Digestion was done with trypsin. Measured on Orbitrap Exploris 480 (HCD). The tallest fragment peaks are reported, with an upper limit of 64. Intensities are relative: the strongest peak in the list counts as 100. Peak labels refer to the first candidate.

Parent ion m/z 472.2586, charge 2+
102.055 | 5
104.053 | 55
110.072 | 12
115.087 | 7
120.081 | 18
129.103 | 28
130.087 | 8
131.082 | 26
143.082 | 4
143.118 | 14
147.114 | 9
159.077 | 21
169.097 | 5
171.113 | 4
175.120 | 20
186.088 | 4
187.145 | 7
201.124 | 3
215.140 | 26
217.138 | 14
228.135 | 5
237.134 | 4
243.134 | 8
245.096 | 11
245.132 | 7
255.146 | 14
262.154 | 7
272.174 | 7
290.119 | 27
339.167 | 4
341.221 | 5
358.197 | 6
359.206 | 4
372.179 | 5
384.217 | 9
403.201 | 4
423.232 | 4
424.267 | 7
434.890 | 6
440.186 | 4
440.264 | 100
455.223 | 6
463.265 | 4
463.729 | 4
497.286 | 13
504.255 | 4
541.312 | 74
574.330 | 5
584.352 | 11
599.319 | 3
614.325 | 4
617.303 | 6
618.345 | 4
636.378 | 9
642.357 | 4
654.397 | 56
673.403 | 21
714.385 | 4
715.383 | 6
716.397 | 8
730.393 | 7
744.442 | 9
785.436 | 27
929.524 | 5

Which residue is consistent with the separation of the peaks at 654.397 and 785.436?
A gap of 131.039 fits methionine (M), residue mass 131.040.

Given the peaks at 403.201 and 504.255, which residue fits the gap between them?
The step is 101.054; threonine (T) has residue mass 101.048 and matches it.

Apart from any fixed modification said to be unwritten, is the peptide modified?
No, none to report.

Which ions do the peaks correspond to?
175.12 = y1; 272.17 = y2; 440.26 = y4; 541.31 = y5; 654.40 = y6; 785.44 = y7; 159.08 = b2; 290.12 = b3; 403.20 = b4; 504.26 = b5; 255.15 = y2-NH3; 423.23 = y4-NH3; 262.15 = y5-H2O^2; 384.22 = y7-H2O^2; 131.08 = a2; 169.10 = int(PA); 187.15 = int(LT-CO); 215.14 = int(LT); 217.14 = int(ML-CO); 245.13 = int(ML); 104.05 = imm. M

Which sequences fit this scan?
SAMLTPAPR
Probability correct: 99%

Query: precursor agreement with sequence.
We calculate m/z 472.2551, so the error is +7.4 ppm.